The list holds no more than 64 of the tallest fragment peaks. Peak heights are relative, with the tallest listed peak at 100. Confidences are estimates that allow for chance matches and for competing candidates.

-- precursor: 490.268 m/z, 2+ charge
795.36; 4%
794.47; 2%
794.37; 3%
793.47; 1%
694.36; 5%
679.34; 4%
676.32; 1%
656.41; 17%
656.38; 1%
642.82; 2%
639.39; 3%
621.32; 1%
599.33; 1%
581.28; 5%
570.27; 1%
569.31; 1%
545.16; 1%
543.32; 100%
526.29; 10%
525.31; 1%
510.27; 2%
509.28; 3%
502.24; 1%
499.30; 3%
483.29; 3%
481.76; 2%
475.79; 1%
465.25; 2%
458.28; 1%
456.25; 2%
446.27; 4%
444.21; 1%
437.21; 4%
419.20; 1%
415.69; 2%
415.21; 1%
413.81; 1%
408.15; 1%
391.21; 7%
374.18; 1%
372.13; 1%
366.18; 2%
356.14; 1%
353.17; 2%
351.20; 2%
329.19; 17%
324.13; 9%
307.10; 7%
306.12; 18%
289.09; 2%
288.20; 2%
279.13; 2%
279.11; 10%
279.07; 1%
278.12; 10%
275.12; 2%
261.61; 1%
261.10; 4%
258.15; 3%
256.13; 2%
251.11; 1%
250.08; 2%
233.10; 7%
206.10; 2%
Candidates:
* [Carbamidomethyl]-EHIPGTLR, 65%
* EH[Carbamidomethyl]IPGTLR, 15%
* E[Carbamidomethyl]HIPGTLR, 10%
These differ only in where the modification sits.
Protein match: Pyruvate dehydrogenase protein X component, mitochondrial (PDHX, O00330) | Location: 174-181 | Protein's organism: Homo sapiens
What each peak is under the best match: int(PGT) at 256.13; y2+ at 288.20; b2-H2O+ at 306.12; b2+ at 324.13; b3-H2O+ at 419.20; b3+ at 437.21; y4+ at 446.27; y5-H2O+ at 525.31; y5-NH3+ at 526.29; y5+ at 543.32; y6+ at 656.41; y7+ at 793.47

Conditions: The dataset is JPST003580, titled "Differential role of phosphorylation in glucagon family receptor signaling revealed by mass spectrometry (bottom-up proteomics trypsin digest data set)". The material is from Homo sapiens. The enzyme used for digestion was trypsin.